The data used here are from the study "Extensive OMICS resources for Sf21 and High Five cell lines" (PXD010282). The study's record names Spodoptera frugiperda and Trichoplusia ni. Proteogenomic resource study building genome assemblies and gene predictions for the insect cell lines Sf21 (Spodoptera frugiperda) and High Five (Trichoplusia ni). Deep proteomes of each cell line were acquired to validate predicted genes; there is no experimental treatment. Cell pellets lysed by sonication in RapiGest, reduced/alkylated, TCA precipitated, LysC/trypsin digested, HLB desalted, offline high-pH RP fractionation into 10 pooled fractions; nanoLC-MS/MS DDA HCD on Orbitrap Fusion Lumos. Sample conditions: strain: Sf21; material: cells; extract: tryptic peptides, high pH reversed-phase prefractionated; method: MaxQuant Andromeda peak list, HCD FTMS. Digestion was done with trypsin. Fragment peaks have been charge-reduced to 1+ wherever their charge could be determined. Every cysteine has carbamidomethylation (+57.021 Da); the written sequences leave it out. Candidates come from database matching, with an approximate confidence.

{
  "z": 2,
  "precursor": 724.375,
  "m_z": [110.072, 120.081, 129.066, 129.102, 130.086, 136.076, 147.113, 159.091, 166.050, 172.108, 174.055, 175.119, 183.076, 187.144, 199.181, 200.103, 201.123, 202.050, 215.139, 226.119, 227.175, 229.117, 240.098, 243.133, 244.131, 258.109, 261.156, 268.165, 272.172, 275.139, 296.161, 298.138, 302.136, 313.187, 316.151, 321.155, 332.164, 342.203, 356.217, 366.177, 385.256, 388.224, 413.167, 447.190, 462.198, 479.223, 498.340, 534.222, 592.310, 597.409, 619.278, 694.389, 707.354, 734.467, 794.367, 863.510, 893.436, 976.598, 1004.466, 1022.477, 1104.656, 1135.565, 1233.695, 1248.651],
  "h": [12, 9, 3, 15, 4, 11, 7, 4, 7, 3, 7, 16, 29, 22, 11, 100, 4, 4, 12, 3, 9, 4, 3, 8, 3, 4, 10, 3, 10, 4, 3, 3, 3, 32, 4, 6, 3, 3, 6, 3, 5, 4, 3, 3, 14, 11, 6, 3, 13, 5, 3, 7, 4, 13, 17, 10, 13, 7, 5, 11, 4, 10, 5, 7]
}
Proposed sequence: AQLLEVSDLW(diox)NK, high
Modified residues: dioxidation on W10 | Formula: C64H102N16O22 | Calculated monoisotopic mass: 1446.7355 Da | Backbone bonds with an ion: 9 of 11 | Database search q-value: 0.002 | Measured neutral mass: 1446.735 Da | Order not shown by the fragments: A1-Q2, S7-D8
Peak assignments: 129.102: y1-H2O, 130.086: y1-NH3, 147.113: y1, 159.091: W immonium, 172.108: a2, 183.076: b2-NH3, 199.181: int. LL-CO, 200.103: b2, 201.123: int. EV-CO, 215.139: int. LE-CO, 227.175: int. LL, 229.117: int. EV, 243.133: int. LE, 244.131: y2-NH3, 261.156: y2, 296.161: b3-NH3, 298.138: int. EVS-H2O, 302.136: int. VSD, 313.187: b3, 316.151: int. EVS, 342.203: int. LEV, 356.217: int. LLE, 447.190: int. DLW(diox), 462.198: y3-NH3, 479.223: y3, 534.222: int. SDLW(diox), 592.310: y4, 794.367: y6, 893.436: y7, 1004.466: y8-H2O, 1022.477: y8, 1135.565: y9, 1248.651: y10